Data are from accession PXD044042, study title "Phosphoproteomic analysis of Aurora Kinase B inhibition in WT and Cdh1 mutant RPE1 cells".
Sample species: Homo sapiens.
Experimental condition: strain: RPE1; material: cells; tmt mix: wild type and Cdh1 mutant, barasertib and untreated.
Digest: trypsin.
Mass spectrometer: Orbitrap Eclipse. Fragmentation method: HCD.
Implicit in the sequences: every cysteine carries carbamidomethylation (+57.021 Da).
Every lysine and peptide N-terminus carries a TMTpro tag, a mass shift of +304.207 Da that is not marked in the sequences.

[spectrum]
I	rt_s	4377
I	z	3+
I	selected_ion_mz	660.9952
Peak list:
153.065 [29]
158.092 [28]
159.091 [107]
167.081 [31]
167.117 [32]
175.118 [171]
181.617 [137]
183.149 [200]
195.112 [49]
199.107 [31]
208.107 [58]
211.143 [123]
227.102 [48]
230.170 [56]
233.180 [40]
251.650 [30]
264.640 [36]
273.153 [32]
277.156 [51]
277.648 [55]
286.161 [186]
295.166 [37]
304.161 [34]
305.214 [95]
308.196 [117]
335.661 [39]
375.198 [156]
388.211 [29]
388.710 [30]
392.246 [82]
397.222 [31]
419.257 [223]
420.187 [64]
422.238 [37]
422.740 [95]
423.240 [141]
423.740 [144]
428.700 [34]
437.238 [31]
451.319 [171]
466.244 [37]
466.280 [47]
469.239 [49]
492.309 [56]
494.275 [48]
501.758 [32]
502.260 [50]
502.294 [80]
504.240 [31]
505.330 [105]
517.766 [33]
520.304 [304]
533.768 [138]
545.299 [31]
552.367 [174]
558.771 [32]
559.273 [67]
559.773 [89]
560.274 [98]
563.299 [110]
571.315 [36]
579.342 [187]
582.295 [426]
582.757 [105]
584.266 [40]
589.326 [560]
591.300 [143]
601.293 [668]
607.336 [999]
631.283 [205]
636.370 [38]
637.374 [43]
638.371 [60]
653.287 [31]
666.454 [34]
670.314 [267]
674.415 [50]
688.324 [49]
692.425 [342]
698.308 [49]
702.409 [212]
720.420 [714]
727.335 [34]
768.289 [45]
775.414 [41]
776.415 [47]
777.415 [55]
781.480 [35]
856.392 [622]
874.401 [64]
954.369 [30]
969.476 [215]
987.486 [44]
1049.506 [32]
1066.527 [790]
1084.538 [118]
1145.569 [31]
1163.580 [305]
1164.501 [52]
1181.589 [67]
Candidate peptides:
1) NTSLPPLWS[Phospho]PEAER, secure
Mods: phosphorylation on S9
Share of listed intensity explained: 71%
Annotated peaks:
175.118  y1+
304.161  y2+
375.198  y3+
504.240  y4+
601.293  y5+
768.289  y6+
954.369  y7+
1164.501  y9+
582.757  y9++
631.283  y10++
419.257  b1+
520.304  b2+
607.336  b3+
720.420  b4+
158.092  y1-NH3+
584.266  y5-NH3+
670.314  y6-H3PO4+
335.661  y6-H3PO4++
856.392  y7-H3PO4+
428.700  y7-H3PO4++
969.476  y8-H3PO4+
1066.527  y9-H3PO4+
533.768  y9-H3PO4++
1163.580  y10-H3PO4+
582.295  y10-H3PO4++
502.294  b2-H2O+
589.326  b3-H2O+
702.409  b4-H2O+
492.309  a2+
579.342  a3+
692.425  a4+
167.117  internal-PP-CO
183.149  internal-LP-CO
195.112  internal-PP
199.107  internal-PE-CO
211.143  internal-LP
227.102  internal-PE
308.196  internal-LPP
397.222  internal-PLW
494.275  internal-PPLW
159.091  imm(W)
305.214  whole tag